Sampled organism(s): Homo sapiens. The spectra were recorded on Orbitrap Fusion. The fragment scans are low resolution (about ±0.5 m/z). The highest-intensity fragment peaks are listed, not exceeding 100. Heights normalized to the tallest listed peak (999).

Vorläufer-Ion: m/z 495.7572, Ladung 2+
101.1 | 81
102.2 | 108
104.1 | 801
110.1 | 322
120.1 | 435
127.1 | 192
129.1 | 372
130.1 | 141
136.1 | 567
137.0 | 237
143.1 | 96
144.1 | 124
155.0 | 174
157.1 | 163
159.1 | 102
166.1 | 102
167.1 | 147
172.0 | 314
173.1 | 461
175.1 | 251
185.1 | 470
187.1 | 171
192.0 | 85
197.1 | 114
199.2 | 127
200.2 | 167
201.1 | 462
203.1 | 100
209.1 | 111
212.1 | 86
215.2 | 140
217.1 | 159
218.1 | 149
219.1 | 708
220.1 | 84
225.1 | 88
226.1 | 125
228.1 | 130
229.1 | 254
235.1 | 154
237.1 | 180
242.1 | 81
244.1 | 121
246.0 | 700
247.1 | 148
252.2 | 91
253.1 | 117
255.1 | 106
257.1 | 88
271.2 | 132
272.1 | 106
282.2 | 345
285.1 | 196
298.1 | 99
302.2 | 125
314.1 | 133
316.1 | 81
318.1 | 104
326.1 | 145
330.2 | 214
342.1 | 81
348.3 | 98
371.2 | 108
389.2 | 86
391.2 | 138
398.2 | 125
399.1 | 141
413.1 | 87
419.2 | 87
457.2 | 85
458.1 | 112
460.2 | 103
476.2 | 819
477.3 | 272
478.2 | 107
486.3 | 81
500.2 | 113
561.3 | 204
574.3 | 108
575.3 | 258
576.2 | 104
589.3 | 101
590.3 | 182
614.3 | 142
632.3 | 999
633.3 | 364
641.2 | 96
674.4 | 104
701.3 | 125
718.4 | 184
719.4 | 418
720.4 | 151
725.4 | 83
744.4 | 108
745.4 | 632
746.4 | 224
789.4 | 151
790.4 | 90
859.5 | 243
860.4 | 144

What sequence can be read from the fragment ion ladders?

The precursor ion at m/z 495.7572 carries charge 2+, so its neutral mass is 989.500 Da.

Start at 19.018 (water plus a proton) and follow the y series from the C-terminus:
y 185.1: +166.1 = an unread stretch
y 348.3: +163.2 = Y
y 419.2: +70.9 = A
y 476.2: +57.0 = G
y 575.3: +99.1 = V
y 632.3: +57.0 = G
y 745.4: +113.1 = L/I
y 859.5: +114.1 = N
Delta (MH+ - last y): 131.0 = M

From these steps alone: MNLGVGAY{166.1}. I and L are not distinguished.

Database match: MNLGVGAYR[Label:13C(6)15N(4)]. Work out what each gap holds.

The gap of 166.1 is R[Label:13C(6)15N(4)], calculated 166.109.
The whole peptide comes to 989.499 Da, against 989.500 measured.

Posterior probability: 0.99
Marked peaks: 136.1: immonium Y, 167.1: y1-H2O, 185.1: y1, 228.1: b2-H2O, 229.1: b2-NH3, 246.0: b2, 330.2: y2-H2O, 342.1: b3-NH3, 348.3: y2, 399.1: b4-NH3, 419.2: y3, 476.2: y4, 477.3: y4 iso1, 575.3: y5, 576.2: y5 iso1, 632.3: y6, 633.3: y6 iso1, 745.4: y7, 746.4: y7 iso1, 789.4: b8-NH3, 790.4: b8-NH3 iso1, 859.5: y8, 860.4: y8 iso1